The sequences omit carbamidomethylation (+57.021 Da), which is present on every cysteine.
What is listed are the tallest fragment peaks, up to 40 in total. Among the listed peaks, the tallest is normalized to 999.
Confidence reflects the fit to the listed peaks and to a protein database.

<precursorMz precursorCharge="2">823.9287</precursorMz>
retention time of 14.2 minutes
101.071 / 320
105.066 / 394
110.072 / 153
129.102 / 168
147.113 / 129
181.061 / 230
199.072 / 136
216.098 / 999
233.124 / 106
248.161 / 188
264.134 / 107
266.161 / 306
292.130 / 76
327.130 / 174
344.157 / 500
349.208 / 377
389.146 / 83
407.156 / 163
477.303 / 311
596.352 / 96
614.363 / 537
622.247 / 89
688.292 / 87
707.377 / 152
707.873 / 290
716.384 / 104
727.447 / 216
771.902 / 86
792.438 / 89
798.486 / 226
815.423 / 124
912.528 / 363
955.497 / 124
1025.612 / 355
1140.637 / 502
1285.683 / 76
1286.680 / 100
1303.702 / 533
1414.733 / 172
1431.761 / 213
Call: SQQYDLNALHKTTK
Confidence: firm, 99%
Modified residues: none | Precursor error: +0.3 ppm | Share of listed intensity explained: 88% | Cleavages seen: 12 of 13 | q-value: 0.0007 | Protein match: Semenogelin-1 (SEMG1, P04279) | Location: 82-95 | Organism: Homo sapiens | Neutral mass: 1645.843 Da | Residues the ladder does not order: S1-Q2
Matched peaks:
101.071 / 320 Imm-Q
105.066 / 394 none
110.072 / 153 Imm-H
129.102 / 168 y1-H2O
147.113 / 129 y1
181.061 / 230 none
199.072 / 136 b2-NH3
216.098 / 999 b2
233.124 / 106 none
248.161 / 188 y2
264.134 / 107 int QY-CO
266.161 / 306 int HK
292.130 / 76 int QY
327.130 / 174 b3-NH3
344.157 / 500 b3
349.208 / 377 y3
389.146 / 83 none
407.156 / 163 int QYD
477.303 / 311 y4
596.352 / 96 y5-H2O
614.363 / 537 y5
622.247 / 89 b5
688.292 / 87 none
707.377 / 152 y12-H2O++
707.873 / 290 y12-NH3++
716.384 / 104 y12++
727.447 / 216 y6
771.902 / 86 y13-NH3++
792.438 / 89 none
798.486 / 226 y7
815.423 / 124 p-NH3++
912.528 / 363 y8
955.497 / 124 none
1025.612 / 355 y9
1140.637 / 502 y10
1285.683 / 76 y11-H2O
1286.680 / 100 y11-NH3
1303.702 / 533 y11
1414.733 / 172 y12-NH3
1431.761 / 213 y12

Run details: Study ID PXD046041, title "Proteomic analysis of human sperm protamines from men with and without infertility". Organism of origin: Homo sapiens. Recorded for this sample: material: sperm; extract: acid-extracted protamines, gel bands of protamine 1 and 2. Enzymatic digestion was performed using trypsin. Recorded on Orbitrap Fusion Lumos.